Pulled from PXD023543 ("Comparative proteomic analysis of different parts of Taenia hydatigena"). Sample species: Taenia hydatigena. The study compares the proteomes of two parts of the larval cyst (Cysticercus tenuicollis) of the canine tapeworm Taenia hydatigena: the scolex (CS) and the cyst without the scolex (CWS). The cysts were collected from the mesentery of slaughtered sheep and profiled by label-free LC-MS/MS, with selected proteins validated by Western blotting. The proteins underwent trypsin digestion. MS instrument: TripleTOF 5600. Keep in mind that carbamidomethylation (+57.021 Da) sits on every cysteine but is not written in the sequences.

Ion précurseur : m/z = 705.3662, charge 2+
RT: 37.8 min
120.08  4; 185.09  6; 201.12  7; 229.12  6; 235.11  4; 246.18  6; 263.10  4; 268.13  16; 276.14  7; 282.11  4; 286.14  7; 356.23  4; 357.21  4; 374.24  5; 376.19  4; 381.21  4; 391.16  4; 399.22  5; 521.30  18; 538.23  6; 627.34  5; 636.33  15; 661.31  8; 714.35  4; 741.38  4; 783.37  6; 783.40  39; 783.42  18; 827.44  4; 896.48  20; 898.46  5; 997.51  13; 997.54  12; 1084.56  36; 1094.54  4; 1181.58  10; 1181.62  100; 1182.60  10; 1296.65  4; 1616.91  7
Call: IDPSTLFDFQVK
Probability correct: 99%
Mods: none
Formula: C66H100N14O20
Theoretical neutral mass: 1408.7238 Da
Bonds covered: 10 of 11
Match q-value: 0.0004
Order not fixed by the main ion series: V11-K12
Fragment ions: 246.18 y2, 374.24 y3, 521.30 y4, 636.33 y5, 783.40 y6, 896.48 y7, 997.54 y8, 1084.56 y9, 1181.62 y10, 1296.65 y11, 229.12 b2, 627.34 b6, 356.23 y3-H2O, 357.21 y3-NH3, 201.12 a2, 185.09 internal PS, 235.11 internal FD-CO, 263.10 internal FD, 268.13 internal PST-H2O, 276.14 internal FQ, 286.14 internal PST, 376.19 internal LFD, 399.22 internal PSTL, 538.23 internal FDFQ, 661.31 internal PSTLFD, 120.08 imm(F)